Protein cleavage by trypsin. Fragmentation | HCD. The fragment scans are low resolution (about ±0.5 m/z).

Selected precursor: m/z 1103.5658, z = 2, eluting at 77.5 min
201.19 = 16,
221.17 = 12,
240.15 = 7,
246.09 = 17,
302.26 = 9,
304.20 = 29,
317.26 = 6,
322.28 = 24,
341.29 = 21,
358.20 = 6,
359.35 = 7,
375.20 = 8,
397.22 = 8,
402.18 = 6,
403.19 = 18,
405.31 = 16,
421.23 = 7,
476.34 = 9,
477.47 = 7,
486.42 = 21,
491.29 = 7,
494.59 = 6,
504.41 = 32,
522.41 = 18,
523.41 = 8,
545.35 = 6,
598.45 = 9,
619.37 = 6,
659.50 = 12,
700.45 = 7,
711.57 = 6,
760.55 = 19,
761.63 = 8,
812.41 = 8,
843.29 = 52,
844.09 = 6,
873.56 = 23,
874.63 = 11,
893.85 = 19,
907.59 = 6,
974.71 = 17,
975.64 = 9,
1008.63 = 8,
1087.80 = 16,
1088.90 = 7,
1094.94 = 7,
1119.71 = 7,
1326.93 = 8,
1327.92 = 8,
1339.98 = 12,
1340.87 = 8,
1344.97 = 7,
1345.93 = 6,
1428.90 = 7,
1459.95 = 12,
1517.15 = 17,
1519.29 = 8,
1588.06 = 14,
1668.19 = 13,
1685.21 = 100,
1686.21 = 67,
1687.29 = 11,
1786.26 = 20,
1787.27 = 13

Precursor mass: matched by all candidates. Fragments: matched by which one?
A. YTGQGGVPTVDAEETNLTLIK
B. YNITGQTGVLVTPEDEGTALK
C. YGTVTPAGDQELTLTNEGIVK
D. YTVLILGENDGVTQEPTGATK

It's C: YGTVTPAGDQELTLTNEGIVK. Matched b and y ions: 3 for A, 2 for B, 22 for C and 4 for D.

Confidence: 99%
Ions assigned: 1685.21 -> y16, 1686.21 -> y16 iso1, 843.29 -> y16^2, 504.41 -> b5-H2O, 304.20 -> b3-H2O, 322.28 -> b3, 873.56 -> y8, 341.29 -> y3-H2O, 1786.26 -> y17, 760.55 -> y7, 893.85 -> y17^2, 403.19 -> b4-H2O, 522.41 -> b5, 246.09 -> y2, 974.71 -> y9, 1517.15 -> y14, 1087.80 -> y10, 1588.06 -> y15, 1787.27 -> y17 iso1, 221.17 -> b2, 659.50 -> y6, 1459.95 -> y13, 874.63 -> y8 iso1, 975.64 -> y9 iso1, 761.63 -> y7 iso1, 1327.92 -> y12-NH3, 1326.93 -> y12-H2O, 523.41 -> b5 iso1, 1428.90 -> b14-H2O, 359.35 -> y3, 421.23 -> b4, 1094.94 -> parent-H2O^2, 1088.90 -> y10 iso1, 1344.97 -> y12, 1119.71 -> b11, 1345.93 -> y12 iso1, 545.35 -> y5, 494.59 -> a5, 619.37 -> b6